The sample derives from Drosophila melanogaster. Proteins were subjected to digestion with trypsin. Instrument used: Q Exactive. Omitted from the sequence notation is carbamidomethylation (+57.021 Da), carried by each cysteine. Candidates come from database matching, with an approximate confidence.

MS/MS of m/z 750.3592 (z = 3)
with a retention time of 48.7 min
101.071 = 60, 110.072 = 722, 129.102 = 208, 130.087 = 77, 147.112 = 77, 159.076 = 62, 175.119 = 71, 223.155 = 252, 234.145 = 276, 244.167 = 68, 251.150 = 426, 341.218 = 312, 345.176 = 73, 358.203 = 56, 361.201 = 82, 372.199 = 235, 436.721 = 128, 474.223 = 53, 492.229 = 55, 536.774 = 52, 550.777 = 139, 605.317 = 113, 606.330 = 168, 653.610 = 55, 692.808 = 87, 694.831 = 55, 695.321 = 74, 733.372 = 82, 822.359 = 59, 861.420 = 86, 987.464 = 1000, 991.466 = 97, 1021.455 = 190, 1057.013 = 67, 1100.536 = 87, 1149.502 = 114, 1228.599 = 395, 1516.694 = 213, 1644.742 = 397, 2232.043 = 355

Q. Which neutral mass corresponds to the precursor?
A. A neutral mass of 2248.056 Da follows from (m/z − 1.00728) × 3.

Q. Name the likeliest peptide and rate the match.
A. HLQQVHEDLQCQQLEESK (near certain, 99%)

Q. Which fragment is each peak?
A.
101.07	Q immonium
110.07	H immonium
129.10	y(1)-H2O
130.09	y(1)-NH3
147.11	y(1)
223.16	a(2)
234.15	y(2)
251.15	b(2)
345.18	y(3)-H2O
361.20	b(3)-H2O
372.20	b(6) 2+
436.72	b(7) 2+
474.22	y(4)-H2O
492.23	y(4)
550.78	b(9) 2+
605.32	y(5)
606.33	b(5)
694.83	b(11) 2+
733.37	y(6)
822.36	y(13) 2+
861.42	y(7)
987.46	b(8)
991.47	y(16)-NH3 2+
1021.46	y(8)
1100.54	b(9)
1149.50	y(9)
1228.60	b(10)
1516.69	b(12)
1644.74	b(13)

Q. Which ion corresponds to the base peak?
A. The m/z 987.464 peak is b(8), meaning the first 8 residues (HLQQVHED), charge 1+.